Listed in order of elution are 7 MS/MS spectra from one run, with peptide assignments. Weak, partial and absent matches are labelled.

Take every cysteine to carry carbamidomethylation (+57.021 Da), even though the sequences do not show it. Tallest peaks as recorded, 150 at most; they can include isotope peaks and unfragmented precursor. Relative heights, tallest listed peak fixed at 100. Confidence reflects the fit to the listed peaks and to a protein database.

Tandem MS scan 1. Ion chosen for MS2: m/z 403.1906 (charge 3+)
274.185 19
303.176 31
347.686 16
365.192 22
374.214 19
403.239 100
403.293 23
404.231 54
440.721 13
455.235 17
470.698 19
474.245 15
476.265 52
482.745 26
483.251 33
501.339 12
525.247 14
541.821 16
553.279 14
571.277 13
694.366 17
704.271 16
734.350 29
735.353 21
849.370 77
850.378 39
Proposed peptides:
1. SASIDYSHAEK (90%)
Mass error: -1.4 ppm; Backbone bonds with an ion: 4 of 10; Precursor neutral mass: 1206.550 Da
Peak assignments: 525.25 (y9^2), 553.28 (y5-H2O), 571.28 (y5), 734.35 (y6), 735.35 (y6 13C), 849.37 (y7), 850.38 (y7 13C)

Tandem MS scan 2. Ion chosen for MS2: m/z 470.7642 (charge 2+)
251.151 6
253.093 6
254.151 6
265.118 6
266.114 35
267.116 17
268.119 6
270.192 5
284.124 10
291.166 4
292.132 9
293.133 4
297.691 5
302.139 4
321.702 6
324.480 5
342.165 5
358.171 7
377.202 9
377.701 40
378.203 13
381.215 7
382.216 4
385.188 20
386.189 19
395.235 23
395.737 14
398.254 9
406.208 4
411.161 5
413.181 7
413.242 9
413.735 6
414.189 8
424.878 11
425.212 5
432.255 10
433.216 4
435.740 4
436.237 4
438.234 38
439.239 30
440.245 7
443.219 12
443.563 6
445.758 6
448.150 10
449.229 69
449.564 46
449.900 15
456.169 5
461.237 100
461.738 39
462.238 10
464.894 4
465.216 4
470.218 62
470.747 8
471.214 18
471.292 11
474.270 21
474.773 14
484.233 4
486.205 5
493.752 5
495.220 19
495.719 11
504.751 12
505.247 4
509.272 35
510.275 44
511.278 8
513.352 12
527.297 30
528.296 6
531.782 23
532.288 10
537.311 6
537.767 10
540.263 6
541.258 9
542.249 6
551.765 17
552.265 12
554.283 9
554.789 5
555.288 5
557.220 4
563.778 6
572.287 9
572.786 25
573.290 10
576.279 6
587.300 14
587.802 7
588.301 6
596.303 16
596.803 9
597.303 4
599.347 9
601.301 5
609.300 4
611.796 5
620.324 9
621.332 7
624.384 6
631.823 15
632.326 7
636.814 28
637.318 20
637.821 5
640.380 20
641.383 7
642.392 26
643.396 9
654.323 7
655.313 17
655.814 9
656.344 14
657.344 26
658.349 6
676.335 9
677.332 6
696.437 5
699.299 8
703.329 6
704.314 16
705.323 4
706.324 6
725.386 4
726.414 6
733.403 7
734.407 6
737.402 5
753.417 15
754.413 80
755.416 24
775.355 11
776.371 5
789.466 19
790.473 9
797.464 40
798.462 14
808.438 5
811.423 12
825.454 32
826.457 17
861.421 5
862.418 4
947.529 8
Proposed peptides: no reliable match
Precursor neutral mass: 939.514 Da

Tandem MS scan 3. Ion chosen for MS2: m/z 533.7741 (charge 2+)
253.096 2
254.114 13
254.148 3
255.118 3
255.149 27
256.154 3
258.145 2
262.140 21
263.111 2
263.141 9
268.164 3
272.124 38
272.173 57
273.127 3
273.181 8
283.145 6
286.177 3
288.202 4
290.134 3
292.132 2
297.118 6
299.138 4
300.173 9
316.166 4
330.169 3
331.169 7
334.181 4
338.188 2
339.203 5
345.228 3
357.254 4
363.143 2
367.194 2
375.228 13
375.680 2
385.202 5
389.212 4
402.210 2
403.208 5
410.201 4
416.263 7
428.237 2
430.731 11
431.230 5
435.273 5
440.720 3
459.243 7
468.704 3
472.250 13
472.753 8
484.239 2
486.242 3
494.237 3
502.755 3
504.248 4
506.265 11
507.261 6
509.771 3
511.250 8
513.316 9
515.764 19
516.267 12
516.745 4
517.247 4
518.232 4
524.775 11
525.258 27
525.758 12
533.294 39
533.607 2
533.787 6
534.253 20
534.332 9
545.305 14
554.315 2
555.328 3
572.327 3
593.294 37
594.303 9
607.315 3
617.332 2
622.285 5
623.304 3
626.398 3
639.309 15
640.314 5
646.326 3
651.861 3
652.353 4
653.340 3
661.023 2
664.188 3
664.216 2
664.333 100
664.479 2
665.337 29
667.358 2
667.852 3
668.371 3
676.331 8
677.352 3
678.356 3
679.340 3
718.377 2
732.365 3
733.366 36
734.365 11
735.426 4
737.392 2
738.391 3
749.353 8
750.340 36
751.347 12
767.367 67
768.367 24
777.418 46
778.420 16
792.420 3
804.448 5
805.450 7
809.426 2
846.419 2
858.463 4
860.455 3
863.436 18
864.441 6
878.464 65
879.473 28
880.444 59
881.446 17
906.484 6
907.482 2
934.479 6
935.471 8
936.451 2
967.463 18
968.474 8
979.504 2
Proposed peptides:
1. STTLASMIDK (99%)
Mass error: -3.7 ppm; Backbone bonds with an ion: 7 of 9; Precursor neutral mass: 1065.534 Da
Peak assignments: 262.14 (y2), 263.14 (y2 13C), 268.16 (TLA-H2O internal), 272.12 (b3-H2O), 273.13 (b3-H2O 13C), 286.18 (TLA internal), 290.13 (b3), 389.21 (y7^2), 430.73 (y8-H2O^2), 431.23 (y8-H2O^2 13C), 506.27 (y4), 524.78 (prec-H2O^2), 525.26 (prec-NH3^2), 525.76 (prec-NH3^2 13C), 593.29 (y5), 594.30 (y5 13C), 646.33 (y6-H2O), 664.33 (y6), 665.34 (y6 13C), 777.42 (y7), 778.42 (y7 13C), 860.46 (y8-H2O), 878.46 (y8), 879.47 (y8 13C), 979.50 (y9)

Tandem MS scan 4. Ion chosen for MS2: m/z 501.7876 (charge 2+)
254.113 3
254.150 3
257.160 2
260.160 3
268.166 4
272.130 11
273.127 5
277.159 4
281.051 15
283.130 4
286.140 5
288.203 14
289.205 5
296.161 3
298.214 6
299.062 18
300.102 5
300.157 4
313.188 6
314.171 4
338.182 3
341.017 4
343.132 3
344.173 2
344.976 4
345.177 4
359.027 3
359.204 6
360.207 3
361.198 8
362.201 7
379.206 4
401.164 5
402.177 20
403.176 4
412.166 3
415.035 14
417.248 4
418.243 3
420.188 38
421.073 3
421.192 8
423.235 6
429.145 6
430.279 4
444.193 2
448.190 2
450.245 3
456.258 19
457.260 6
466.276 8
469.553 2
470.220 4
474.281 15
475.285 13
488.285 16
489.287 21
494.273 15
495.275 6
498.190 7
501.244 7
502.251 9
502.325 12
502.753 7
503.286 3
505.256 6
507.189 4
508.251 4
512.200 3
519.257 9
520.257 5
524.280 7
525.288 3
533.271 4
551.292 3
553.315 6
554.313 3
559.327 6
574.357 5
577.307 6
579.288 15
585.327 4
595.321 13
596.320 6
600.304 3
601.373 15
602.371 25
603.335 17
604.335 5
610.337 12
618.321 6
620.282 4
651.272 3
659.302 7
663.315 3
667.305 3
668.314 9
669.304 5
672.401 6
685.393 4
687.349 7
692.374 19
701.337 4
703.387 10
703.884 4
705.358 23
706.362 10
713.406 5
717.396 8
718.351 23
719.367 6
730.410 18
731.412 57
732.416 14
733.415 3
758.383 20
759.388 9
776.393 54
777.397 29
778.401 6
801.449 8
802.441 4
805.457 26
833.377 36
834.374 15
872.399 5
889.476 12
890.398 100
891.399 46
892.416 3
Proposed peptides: unassigned
Precursor neutral mass: 1001.561 Da

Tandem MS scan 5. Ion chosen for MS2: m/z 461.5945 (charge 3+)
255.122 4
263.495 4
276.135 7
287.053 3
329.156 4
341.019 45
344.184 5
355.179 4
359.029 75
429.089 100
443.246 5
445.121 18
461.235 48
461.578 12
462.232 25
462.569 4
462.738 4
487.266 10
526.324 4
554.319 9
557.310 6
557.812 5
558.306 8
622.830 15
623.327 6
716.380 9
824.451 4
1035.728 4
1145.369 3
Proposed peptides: no confident match
Precursor neutral mass: 1381.762 Da

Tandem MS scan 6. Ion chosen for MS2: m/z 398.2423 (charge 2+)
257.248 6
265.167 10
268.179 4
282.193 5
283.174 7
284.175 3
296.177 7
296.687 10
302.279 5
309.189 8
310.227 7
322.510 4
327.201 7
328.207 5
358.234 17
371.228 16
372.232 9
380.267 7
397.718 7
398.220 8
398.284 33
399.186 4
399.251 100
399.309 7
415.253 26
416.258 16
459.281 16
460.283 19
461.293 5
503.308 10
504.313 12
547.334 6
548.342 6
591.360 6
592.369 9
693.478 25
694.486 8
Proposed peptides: no confident match
Precursor neutral mass: 794.470 Da

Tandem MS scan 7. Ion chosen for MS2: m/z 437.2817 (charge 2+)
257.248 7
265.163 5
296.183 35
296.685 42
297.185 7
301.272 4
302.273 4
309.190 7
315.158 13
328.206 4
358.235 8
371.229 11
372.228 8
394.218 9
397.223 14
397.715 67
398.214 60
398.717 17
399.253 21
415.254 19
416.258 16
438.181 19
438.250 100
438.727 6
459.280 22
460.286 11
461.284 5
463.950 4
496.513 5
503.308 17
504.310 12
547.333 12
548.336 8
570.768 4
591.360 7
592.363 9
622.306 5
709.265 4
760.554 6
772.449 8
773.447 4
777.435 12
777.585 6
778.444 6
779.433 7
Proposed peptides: no peptide assigned
Precursor neutral mass: 872.549 Da

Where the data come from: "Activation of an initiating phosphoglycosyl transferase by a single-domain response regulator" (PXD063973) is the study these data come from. The origin of the sample is Myxococcus xanthus DK 1622. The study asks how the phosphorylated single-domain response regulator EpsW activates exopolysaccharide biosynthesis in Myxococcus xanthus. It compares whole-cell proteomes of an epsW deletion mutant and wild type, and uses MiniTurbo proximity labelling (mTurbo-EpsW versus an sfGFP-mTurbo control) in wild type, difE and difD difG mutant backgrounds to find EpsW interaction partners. Conditions of this sample: strain: DK1622 background; material: cells. Protein digestion was performed with trypsin. Instrument and fragmentation method: Orbitrap Exploris 480, HCD.